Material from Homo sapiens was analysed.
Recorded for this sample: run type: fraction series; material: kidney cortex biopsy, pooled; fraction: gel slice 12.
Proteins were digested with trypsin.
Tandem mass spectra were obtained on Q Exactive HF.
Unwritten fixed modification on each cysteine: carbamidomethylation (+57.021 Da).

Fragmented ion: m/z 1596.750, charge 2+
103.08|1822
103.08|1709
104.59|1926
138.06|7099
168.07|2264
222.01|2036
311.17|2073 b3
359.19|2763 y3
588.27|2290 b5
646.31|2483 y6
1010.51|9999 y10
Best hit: NPVNYFAEVEQIAFDPSNM(+15.99)PPGIEASPDK
Confidence: toss-up, 60%
Next best: anything else - toss-up, 40%
Neutral mass: 3191.485 Da